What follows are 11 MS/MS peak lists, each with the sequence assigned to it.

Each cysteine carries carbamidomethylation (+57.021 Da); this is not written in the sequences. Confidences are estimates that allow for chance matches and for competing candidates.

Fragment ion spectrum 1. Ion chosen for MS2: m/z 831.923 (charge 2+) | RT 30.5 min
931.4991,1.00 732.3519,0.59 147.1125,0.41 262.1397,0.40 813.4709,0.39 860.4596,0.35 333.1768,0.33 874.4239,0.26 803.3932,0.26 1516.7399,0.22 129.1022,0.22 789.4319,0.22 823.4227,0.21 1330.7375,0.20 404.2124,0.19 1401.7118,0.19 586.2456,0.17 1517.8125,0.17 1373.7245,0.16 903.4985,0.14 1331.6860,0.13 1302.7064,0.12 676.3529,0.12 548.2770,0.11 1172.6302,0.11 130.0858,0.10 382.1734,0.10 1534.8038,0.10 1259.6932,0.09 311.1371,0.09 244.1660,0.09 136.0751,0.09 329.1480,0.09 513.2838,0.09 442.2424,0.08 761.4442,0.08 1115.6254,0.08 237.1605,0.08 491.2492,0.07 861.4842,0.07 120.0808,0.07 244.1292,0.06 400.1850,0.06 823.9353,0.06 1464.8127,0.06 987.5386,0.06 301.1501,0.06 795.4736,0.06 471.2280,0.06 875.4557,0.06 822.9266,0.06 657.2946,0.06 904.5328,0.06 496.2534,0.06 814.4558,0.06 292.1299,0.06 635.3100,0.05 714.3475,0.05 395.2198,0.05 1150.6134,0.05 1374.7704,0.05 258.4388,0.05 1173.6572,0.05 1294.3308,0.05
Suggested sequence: [Acetyl]-RSGVAYIAAPSGSAADK (0.99)
Mods: acetylation on the N-terminus
Protein match: Bifunctional purine biosynthesis protein ATIC (ATIC, P31939)
Protein's organism: Homo sapiens
Residues the ladder does not order: R1-V4
Peak labels:
m/z 129.1022: y1-H2O+
m/z 130.0858: y1-NH3+
m/z 136.0751: Imm-Y
m/z 147.1125: y1+
m/z 244.1292: y2-H2O+
m/z 262.1397: y2+
m/z 329.1480: internal PSGS
m/z 333.1768: y3+
m/z 400.1850: internal PSGSA
m/z 404.2124: y4+
m/z 442.2424: b4+
m/z 491.2492: y5+
m/z 496.2534: b5-NH3+
m/z 513.2838: b5+
m/z 548.2770: y6+
m/z 635.3100: y7+
m/z 676.3529: b6+
m/z 714.3475: y8-H2O+
m/z 732.3519: y8+
m/z 789.4319: b7+
m/z 803.3932: y9+
m/z 822.9266: p-H2O++
m/z 823.4227: p-NH3++
m/z 860.4596: b8+
m/z 874.4239: y10+
m/z 903.4985: a9+
m/z 931.4991: b9+
m/z 1373.7245: a15+
m/z 1401.7118: b15+
m/z 1516.7399: b16+

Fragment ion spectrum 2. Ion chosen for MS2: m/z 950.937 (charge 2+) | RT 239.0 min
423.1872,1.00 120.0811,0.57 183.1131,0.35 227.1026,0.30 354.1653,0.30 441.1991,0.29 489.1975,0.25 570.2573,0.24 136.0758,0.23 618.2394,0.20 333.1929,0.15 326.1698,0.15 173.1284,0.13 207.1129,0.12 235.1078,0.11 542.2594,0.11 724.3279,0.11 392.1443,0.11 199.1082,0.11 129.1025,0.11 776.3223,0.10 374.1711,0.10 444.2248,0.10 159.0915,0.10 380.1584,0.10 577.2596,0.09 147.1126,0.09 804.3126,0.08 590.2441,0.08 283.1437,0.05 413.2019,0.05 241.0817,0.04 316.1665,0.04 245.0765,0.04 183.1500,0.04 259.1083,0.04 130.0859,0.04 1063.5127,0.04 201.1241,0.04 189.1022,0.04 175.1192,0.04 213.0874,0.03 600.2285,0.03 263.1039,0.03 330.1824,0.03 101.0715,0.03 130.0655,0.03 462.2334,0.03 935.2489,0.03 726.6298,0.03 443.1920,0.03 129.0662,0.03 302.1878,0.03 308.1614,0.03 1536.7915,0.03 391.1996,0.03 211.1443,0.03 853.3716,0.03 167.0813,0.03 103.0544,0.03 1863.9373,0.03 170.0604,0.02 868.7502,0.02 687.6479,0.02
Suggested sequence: [Gln->pyro-Glu]-QELSFYSIPEFDEWK (0.99)
Mods: cyclisation to pyroglutamate on the N-terminus
Protein match: DNA topoisomerase 2-beta (TOP2B, Q02880)
Protein's organism: Homo sapiens
Residues the ladder does not order: Q1-E2, F5-S7, I8-P9
Peak labels:
m/z 101.0715: Imm-Q
m/z 120.0811: Imm-F
m/z 129.1025: y1-H2O+
m/z 130.0859: y1-NH3+
m/z 136.0758: Imm-Y
m/z 147.1126: y1+
m/z 159.0915: Imm-W
m/z 173.1284: internal LS-CO
m/z 183.1131: internal LS-H2O
m/z 183.1500: internal IP-CO
m/z 199.1082: internal PE-CO
m/z 201.1241: internal LS
m/z 207.1129: internal SF-CO
m/z 211.1443: internal IP
m/z 213.0874: a2+
m/z 227.1026: internal PE
m/z 235.1078: internal SF
m/z 241.0817: b2+
m/z 245.0765: internal DE
m/z 263.1039: internal FD
m/z 316.1665: y2-NH3+
m/z 326.1698: a3+
m/z 333.1929: y2+
m/z 354.1653: b3+
m/z 374.1711: internal PEF
m/z 392.1443: internal EFD
m/z 413.2019: a4+
m/z 423.1872: b4-H2O+
m/z 441.1991: b4+
m/z 444.2248: y3-H2O+
m/z 462.2334: y3+
m/z 489.1975: internal PEFD
m/z 570.2573: b5-H2O+
m/z 577.2596: y4+
m/z 618.2394: internal PEFDE
m/z 724.3279: y5+
m/z 853.3716: y6+
m/z 1063.5127: y8+

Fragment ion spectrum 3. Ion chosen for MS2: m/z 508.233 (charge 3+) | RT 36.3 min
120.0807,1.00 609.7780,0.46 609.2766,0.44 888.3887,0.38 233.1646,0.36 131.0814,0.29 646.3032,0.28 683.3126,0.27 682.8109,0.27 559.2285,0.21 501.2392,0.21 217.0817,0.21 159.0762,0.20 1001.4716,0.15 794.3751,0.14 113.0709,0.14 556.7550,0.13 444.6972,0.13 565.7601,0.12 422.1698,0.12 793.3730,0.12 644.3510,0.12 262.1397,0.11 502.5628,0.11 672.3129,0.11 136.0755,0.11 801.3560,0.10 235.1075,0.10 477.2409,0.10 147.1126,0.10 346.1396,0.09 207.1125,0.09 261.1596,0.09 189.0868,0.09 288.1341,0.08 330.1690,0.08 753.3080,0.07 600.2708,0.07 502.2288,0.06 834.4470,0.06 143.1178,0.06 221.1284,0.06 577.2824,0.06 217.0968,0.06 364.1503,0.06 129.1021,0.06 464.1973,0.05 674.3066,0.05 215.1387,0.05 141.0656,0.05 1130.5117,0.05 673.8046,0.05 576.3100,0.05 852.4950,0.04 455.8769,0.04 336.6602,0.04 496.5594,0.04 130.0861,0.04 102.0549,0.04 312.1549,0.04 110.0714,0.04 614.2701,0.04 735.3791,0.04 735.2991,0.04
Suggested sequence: GTFSQ[Deamidated]LSELHCDK (0.99)
Mods: deamidation on Q5
Protein match: Hemoglobin subunit delta (HBD, P02042)
Protein's organism: Homo sapiens
Residues the ladder does not order: G1-T2
Peak labels:
m/z 102.0549: Imm-E
m/z 110.0714: Imm-H
m/z 120.0807: Imm-F
m/z 129.1021: y1-H2O+
m/z 130.0861: y1-NH3+
m/z 131.0814: a2+
m/z 141.0656: b2-H2O+
m/z 147.1126: y1+
m/z 159.0762: b2+
m/z 189.0868: internal SQ[Deamidated]-CO
m/z 207.1125: internal FS-CO
m/z 217.0817: internal SQ[Deamidated]
m/z 217.0968: internal FS-H2O
m/z 235.1075: internal FS
m/z 262.1397: y2+
m/z 288.1341: b3-H2O+
m/z 336.6602: y5++
m/z 346.1396: internal FSQ[Deamidated]-H2O
m/z 364.1503: internal FSQ[Deamidated]
m/z 422.1698: y3+
m/z 444.6972: y7++
m/z 501.2392: y8++
m/z 502.2288: p-H2O+++
m/z 502.5628: p-H2O+++ M+1
m/z 556.7550: y9-H2O++
m/z 559.2285: y4+
m/z 565.7601: y9++
m/z 600.2708: y10-H2O++
m/z 609.2766: y10++
m/z 609.7780: y10++ M+1
m/z 672.3129: y5+
m/z 673.8046: y11-H2O++
m/z 674.3066: y11-H2O++ M+1
m/z 682.8109: y11++
m/z 683.3126: y11++ M+1
m/z 801.3560: y6+
m/z 888.3887: y7+
m/z 1001.4716: y8+
m/z 1130.5117: y9+

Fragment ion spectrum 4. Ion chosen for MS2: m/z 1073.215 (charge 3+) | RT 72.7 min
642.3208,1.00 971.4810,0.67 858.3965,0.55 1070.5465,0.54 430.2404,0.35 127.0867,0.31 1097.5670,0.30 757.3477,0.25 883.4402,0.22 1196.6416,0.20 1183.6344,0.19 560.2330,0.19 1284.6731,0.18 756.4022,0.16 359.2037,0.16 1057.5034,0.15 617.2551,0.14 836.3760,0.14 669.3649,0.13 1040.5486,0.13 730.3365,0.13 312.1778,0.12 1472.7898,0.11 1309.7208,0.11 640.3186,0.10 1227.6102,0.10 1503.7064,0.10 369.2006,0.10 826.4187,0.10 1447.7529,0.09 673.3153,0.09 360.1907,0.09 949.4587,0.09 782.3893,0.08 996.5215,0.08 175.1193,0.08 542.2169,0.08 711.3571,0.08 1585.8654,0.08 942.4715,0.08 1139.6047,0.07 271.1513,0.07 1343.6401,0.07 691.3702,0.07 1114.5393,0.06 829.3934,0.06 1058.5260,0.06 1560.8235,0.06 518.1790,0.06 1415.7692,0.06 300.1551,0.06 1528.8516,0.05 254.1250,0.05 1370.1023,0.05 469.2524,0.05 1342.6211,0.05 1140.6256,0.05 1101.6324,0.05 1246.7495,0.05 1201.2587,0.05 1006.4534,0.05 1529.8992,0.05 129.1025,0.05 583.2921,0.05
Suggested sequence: NRPTSISWDGLDSGK[Carbamyl]LYTLVLTDPDAPSR (0.99)
Mods: carbamylation on K15
Protein match: Phosphatidylethanolamine-binding protein 1 (PEBP1, P30086)
Protein's organism: Homo sapiens
Residues the ladder does not order: N1-R2, P3-T4, S5-I6, S13-K15, P24-D25, P27-S28
Peak labels:
m/z 175.1193: y1+
m/z 254.1250: b2-NH3+
m/z 271.1513: b2+
m/z 359.2037: y3+
m/z 430.2404: y4+
m/z 469.2524: b4+
m/z 642.3208: y6+
m/z 669.3649: b6+
m/z 756.4022: b7+
m/z 757.3477: y7+
m/z 829.3934: b15++
m/z 858.3965: y8+
m/z 942.4715: b8+
m/z 971.4810: y9+
m/z 1057.5034: b9+
m/z 1070.5465: y10+
m/z 1114.5393: b10+
m/z 1183.6344: y11+
m/z 1227.6102: b11+
m/z 1284.6731: y12+
m/z 1342.6211: b12+
m/z 1447.7529: y13+
m/z 1560.8235: y14+

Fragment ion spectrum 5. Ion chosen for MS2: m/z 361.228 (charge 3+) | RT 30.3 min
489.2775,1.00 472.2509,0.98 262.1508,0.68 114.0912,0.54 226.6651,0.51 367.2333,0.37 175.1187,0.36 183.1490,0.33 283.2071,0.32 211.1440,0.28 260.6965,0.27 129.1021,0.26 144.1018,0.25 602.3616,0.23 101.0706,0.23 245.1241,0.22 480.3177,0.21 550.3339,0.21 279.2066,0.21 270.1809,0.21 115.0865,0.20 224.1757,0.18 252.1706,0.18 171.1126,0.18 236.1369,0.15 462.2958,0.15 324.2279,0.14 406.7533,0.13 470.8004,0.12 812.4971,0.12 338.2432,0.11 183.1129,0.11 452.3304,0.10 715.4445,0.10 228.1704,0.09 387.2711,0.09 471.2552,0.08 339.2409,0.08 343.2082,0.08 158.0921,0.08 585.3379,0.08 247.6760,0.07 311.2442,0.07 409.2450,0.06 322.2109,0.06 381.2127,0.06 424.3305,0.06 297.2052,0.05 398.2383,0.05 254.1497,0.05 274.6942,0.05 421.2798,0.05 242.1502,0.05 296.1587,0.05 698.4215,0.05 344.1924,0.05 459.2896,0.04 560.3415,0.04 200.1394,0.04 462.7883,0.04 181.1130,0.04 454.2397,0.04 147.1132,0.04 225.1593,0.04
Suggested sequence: [Acetyl]-VKPLLQVSR (0.99)
Mods: acetylation on the N-terminus
Protein match: Myosin-9 (MYH9, P35579)
Protein's organism: Homo sapiens
Residues the ladder does not order: none
Peak labels:
m/z 101.0706: Imm-Q
m/z 114.0912: a1+
m/z 158.0921: y1-NH3+
m/z 175.1187: y1+
m/z 181.1130: y3++
m/z 183.1490: internal PL-CO
m/z 211.1440: internal PL
m/z 236.1369: y4-H2O++
m/z 242.1502: internal LQ
m/z 245.1241: y2-NH3+
m/z 252.1706: b2-H2O+
m/z 262.1508: y2+
m/z 270.1809: b2+
m/z 297.2052: b5++
m/z 324.2279: internal PLL
m/z 339.2409: a3+
m/z 343.2082: y3-H2O+
m/z 344.1924: y3-NH3+
m/z 367.2333: b3+
m/z 398.2383: y7-NH3++
m/z 406.7533: y7++
m/z 470.8004: y8++
m/z 472.2509: y4-NH3+
m/z 480.3177: b4+
m/z 489.2775: y4+
m/z 585.3379: y5-NH3+
m/z 602.3616: y5+
m/z 698.4215: y6-NH3+
m/z 715.4445: y6+
m/z 812.4971: y7+

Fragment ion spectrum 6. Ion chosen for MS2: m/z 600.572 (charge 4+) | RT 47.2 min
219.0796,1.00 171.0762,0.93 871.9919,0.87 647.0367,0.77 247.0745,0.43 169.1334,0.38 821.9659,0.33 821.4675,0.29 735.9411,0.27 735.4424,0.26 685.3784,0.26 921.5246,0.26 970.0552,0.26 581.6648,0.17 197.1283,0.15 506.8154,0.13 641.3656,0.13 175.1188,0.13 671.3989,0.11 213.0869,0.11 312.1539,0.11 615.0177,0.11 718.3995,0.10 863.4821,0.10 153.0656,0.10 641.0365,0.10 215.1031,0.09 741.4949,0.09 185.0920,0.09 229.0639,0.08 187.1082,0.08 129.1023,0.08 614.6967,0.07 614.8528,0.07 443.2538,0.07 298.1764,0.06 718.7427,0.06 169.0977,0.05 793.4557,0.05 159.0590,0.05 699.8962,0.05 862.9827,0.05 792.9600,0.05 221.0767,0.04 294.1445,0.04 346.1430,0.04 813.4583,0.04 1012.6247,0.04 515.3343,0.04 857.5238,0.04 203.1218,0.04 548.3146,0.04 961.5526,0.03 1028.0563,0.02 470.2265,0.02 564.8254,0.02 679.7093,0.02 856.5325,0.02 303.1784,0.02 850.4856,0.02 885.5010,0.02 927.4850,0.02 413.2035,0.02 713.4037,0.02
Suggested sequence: DMVDPVTGDKLTDRDIIVLQR (0.99)
Mods: none
Protein match: Nitric oxide synthase-interacting protein (NOSIP, Q9Y314)
Protein's organism: Homo sapiens
Residues the ladder does not order: D1-M2, T12-D13, V18-L19
Peak labels:
m/z 169.1334: internal PV-CO
m/z 175.1188: y1+
m/z 185.0920: internal DP-CO
m/z 187.1082: internal VD-CO
m/z 197.1283: internal PV
m/z 213.0869: internal DP
m/z 215.1031: internal VD
m/z 219.0796: a2+
m/z 229.0639: b2-H2O+
m/z 247.0745: b2+
m/z 298.1764: internal PVT
m/z 303.1784: y2+
m/z 312.1539: internal VDP
m/z 346.1430: b3+
m/z 413.2035: internal DPVT
m/z 470.2265: internal PVTGD
m/z 506.8154: y8++
m/z 515.3343: y4+
m/z 581.6648: y15+++
m/z 614.8528: y10++
m/z 647.0367: y17+++
m/z 671.3989: y11++
m/z 685.3784: y18+++
m/z 718.3995: y19+++
m/z 735.4424: y12++
m/z 735.9411: y12++ M+1
m/z 741.4949: y6+
m/z 792.9600: y13++
m/z 793.4557: y13++ M+1
m/z 821.4675: y14++
m/z 821.9659: y14++ M+1
m/z 856.5325: y7+
m/z 862.9827: y15-H2O++
m/z 863.4821: y15-NH3++
m/z 871.9919: y15++
m/z 921.5246: y16++
m/z 970.0552: y17++
m/z 1012.6247: y8+

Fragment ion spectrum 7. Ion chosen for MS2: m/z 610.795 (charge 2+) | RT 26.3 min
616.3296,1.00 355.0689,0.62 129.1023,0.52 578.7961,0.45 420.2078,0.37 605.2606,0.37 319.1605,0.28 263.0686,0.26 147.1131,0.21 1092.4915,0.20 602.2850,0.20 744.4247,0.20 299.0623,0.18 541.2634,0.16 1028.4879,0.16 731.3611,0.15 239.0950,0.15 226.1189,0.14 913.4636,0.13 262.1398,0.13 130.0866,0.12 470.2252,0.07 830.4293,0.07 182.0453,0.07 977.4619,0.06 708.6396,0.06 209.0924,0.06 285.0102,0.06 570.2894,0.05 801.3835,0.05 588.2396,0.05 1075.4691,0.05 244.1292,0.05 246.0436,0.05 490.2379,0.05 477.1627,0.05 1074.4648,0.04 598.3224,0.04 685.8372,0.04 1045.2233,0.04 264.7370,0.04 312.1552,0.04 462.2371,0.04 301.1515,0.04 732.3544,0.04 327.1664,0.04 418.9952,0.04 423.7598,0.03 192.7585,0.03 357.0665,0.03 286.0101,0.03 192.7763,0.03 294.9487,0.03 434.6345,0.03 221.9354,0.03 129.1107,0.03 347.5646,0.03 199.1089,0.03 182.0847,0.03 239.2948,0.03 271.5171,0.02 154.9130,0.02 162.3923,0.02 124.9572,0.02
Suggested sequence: KDM[Oxidation]VDPVTGDK (0.99)
Mods: oxidation on M3
Protein match: Nitric oxide synthase-interacting protein (NOSIP, Q9Y314)
Protein's organism: Homo sapiens
Residues the ladder does not order: P6-V7
Peak labels:
m/z 129.1023: y1-H2O+
m/z 130.0866: y1-NH3+
m/z 147.1131: y1+
m/z 226.1189: b2-H2O+
m/z 244.1292: b2+
m/z 262.1398: y2+
m/z 263.0686: internal DM[Oxidation]
m/z 301.1515: y3-H2O+
m/z 312.1552: internal VDP
m/z 319.1605: y3+
m/z 327.1664: b3-CH4SO+
m/z 420.2078: y4+
m/z 462.2371: a4+
m/z 470.2252: internal PVTGD
m/z 477.1627: internal DM[Oxidation]VD
m/z 490.2379: b4+
m/z 541.2634: b5-CH4SO+
m/z 578.7961: p-CH4SO++
m/z 588.2396: b5-NH3+
m/z 598.3224: y6-H2O+
m/z 602.2850: p-NH3++
m/z 605.2606: b5+
m/z 616.3296: y6+
m/z 731.3611: y7+
m/z 801.3835: b7+
m/z 830.4293: y8+
m/z 913.4636: y9-CH4SO+
m/z 977.4619: y9+
m/z 1028.4879: y10-CH4SO+
m/z 1074.4648: b10+
m/z 1075.4691: y10-NH3+
m/z 1092.4915: y10+

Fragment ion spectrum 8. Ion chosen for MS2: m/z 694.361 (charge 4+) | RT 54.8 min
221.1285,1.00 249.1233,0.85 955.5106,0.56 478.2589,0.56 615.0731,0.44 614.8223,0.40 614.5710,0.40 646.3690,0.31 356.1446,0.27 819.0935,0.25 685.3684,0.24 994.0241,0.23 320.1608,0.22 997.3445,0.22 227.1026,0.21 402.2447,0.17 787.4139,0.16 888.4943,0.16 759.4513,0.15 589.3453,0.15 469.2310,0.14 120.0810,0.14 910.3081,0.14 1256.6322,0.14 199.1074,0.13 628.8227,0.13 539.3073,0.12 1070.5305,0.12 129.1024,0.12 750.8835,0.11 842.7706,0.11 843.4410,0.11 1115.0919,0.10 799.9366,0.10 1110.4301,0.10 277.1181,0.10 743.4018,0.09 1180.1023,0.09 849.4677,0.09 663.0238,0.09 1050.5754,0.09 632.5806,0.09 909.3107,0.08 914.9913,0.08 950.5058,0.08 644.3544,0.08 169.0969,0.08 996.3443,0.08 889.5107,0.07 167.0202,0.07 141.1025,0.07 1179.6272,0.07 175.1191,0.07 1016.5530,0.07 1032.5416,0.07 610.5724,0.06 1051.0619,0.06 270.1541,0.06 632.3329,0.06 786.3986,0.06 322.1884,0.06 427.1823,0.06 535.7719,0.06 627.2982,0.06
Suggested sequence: TFAPEEISAMVLTKM[Oxidation]KETAEAYLGK (0.90)
Mods: oxidation on M15
Protein match: Endoplasmic reticulum chaperone BiP (HSPA5, P11021)
Protein's organism: Homo sapiens
Residues the ladder does not order: T1-F2, T13-K14, M15-K25
Peak labels:
m/z 120.0810: Imm-F
m/z 129.1024: y1-H2O+
m/z 221.1285: a2+
m/z 249.1233: b2+
m/z 320.1608: b3+
m/z 469.2310: internal PEEI
m/z 614.5710: y22++++
m/z 614.8223: y22++++ M+1
m/z 615.0731: y22++++ M+2
m/z 628.8227: y11++
m/z 632.3329: y23++++
m/z 632.5806: y23++++ M+1
m/z 663.0238: y18+++
m/z 743.4018: y13++
m/z 799.9366: y14++
m/z 819.0935: y22+++
m/z 842.7706: y23+++
m/z 849.4677: y15++
m/z 914.9913: y16++
m/z 950.5058: y17++
m/z 994.0241: y18++
m/z 1050.5754: y19++
m/z 1115.0919: y20++
m/z 1179.6272: y21++
m/z 1256.6322: y11+

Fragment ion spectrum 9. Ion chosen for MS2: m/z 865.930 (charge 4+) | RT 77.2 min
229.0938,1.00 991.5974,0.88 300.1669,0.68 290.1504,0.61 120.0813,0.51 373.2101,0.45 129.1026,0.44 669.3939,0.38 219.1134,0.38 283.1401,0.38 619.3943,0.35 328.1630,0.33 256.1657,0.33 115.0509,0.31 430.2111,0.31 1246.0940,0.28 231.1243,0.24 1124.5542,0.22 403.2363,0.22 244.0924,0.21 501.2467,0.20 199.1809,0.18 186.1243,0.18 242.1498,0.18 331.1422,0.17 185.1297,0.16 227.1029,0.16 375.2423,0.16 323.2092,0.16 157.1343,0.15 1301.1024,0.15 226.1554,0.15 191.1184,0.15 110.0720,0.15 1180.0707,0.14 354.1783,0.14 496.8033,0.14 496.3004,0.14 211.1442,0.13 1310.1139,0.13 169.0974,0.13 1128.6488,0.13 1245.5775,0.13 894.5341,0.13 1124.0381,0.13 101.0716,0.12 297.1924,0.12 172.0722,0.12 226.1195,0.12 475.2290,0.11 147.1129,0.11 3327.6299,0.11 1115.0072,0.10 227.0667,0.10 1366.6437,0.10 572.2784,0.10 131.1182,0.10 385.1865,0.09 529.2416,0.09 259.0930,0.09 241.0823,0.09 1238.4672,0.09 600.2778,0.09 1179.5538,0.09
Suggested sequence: GGNVFAALIQDQSEEEEEEEKHPPKPAKPEK (0.90)
Mods: none
Protein match: ATP-binding cassette sub-family F member 1 (ABCF1, Q8NE71)
Protein's organism: Homo sapiens
Residues the ladder does not order: A6-Q10, D11-Q12, S13-K21, P24-K25, P26-K28, P29-E30
Peak labels:
m/z 101.0716: Imm-Q
m/z 110.0720: Imm-H
m/z 115.0509: b2+
m/z 120.0813: Imm-F
m/z 129.1026: y1-H2O+
m/z 147.1129: y1+
m/z 229.0938: b3+
m/z 242.1498: y4-H2O++
m/z 256.1657: internal AAL
m/z 290.1504: internal FAA
m/z 297.1924: internal KPA
m/z 300.1669: a4+
m/z 323.2092: internal PPK
m/z 328.1630: b4+
m/z 373.2101: y3+
m/z 403.2363: internal FAAL
m/z 475.2290: b5+
m/z 496.3004: y9++
m/z 496.8033: y9++ M+1
m/z 529.2416: b6-NH3+
m/z 600.2778: b7-NH3+
m/z 619.3943: internal PPKPAK
m/z 669.3939: y6+
m/z 894.5341: y8+
m/z 991.5974: y9+
m/z 1124.0381: y19++
m/z 1128.6488: y10+
m/z 1179.5538: y20-NH3++
m/z 1245.5775: y21++
m/z 1301.1024: y22-NH3++

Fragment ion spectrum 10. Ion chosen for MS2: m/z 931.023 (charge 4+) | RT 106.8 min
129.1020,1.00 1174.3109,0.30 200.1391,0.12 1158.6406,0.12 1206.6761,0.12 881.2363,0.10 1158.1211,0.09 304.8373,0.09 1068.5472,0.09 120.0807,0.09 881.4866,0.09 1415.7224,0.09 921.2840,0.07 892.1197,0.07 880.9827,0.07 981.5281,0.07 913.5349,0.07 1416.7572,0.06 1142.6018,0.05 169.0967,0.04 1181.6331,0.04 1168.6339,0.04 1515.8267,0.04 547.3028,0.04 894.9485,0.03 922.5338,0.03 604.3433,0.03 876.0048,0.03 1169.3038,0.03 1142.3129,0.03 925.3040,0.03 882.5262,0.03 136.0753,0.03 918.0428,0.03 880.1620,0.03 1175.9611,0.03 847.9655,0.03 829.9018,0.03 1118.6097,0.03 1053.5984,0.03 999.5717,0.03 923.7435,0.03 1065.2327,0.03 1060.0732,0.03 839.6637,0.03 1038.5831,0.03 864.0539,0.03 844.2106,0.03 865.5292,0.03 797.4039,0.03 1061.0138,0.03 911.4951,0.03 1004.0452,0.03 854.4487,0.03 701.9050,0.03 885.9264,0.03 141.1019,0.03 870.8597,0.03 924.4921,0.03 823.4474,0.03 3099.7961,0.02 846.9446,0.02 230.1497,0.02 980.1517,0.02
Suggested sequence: AKPALEDLRQGLLPVLESFKVSFLSALEEYTKK as its M+1 isotope (0.90)
Mods: none
Protein match: Apolipoprotein A-I (APOA1, P02647)
Protein's organism: Homo sapiens
Residues the ladder does not order: A1-K2, P3-L13, P14-V15, L16-E17, S18-V21, S22-F23, A26-L27, E28-K33
Peak labels:
m/z 120.0807: Imm-F
m/z 129.1020: y1-H2O+
m/z 136.0753: Imm-Y
m/z 200.1391: b2+
m/z 797.4039: y6+
m/z 880.9827: y31++++
m/z 881.2363: y31++++ M+1
m/z 881.4866: y31++++ M+2
m/z 913.5349: b17-H2O++
m/z 922.5338: b17++
m/z 981.5281: y8+
m/z 1060.0732: y18++
m/z 1068.5472: y9+
m/z 1158.1211: y20++
m/z 1174.3109: y31+++
m/z 1181.6331: y10+
m/z 1415.7224: y12+

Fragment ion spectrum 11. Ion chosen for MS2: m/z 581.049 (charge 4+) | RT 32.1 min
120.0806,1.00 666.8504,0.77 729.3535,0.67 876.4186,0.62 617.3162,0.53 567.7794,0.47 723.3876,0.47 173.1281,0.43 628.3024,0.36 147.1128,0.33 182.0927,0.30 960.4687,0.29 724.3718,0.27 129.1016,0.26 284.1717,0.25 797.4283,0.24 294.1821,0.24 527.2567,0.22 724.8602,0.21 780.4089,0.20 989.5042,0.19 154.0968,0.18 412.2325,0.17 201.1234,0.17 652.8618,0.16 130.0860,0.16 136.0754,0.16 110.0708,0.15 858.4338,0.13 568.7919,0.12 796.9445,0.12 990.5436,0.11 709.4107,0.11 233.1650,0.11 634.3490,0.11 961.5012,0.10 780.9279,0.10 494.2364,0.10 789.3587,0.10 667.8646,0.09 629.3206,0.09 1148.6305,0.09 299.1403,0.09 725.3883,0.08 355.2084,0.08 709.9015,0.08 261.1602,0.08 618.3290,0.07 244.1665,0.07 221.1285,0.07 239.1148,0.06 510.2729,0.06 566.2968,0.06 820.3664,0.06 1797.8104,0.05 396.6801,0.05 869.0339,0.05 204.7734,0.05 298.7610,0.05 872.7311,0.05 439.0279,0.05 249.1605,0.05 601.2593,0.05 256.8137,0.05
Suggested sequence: RFRHHLGDDVVLFTTDGAHK (0.90)
Mods: none
Protein match: Beta-galactosidase (GLB1, P16278)
Protein's organism: Homo sapiens
Residues the ladder does not order: R1-R3, H4-D8
Peak labels:
m/z 110.0708: Imm-H
m/z 120.0806: Imm-F
m/z 129.1016: y1-H2O+
m/z 130.0860: y1-NH3+
m/z 147.1128: y1+
m/z 154.0968: b3+++
m/z 233.1650: internal LF-CO
m/z 261.1602: internal LF
m/z 284.1717: y2+
m/z 355.2084: y3+
m/z 412.2325: y4+
m/z 510.2729: b8++
m/z 527.2567: y5+
m/z 567.7794: b9++
m/z 617.3162: b10++
m/z 628.3024: y6+
m/z 666.8504: b11++
m/z 723.3876: b12++
m/z 729.3535: y7+
m/z 876.4186: y8+
m/z 989.5042: y9+

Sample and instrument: Biological source: Homo sapiens. Proteins were subjected to digestion with trypsin. For these spectra the fragmentation method was HCD.